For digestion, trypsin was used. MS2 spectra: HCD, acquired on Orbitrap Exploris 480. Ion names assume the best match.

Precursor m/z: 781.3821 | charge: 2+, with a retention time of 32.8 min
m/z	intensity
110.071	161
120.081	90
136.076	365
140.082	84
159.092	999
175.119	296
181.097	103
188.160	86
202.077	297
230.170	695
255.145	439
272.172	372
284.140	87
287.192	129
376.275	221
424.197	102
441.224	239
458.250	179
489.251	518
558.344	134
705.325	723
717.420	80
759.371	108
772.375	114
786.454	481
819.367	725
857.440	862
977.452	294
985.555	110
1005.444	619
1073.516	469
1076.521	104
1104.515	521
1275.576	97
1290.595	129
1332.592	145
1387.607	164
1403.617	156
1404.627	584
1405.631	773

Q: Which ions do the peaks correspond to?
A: 175.119 -> y1 | 272.172 -> y2 | 458.250 -> y3 | 857.440 -> y6 | 1073.516 -> y8 | 1275.576 -> y10 | 287.192 -> b1 | 489.251 -> b3 | 705.325 -> b5 | 819.367 -> b6 | 1005.444 -> b7 | 1104.515 -> b8 | 1290.595 -> b9 | 255.145 -> y2-NH3 | 441.224 -> y3-NH3 | 977.452 -> a7 | 1076.521 -> a8 | 772.375 -> prec-H2O++ | 284.140 -> internal-WP | 159.092 -> imm W | 230.170 -> whole tag

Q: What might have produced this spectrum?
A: [TMT6plex]-GSDTDNWVWPR
Certainty: 0.99
Not ruled out: n/a

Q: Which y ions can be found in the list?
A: y1, y2, y3, y6, y8 and y10.

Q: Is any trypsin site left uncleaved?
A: Zero missed sites.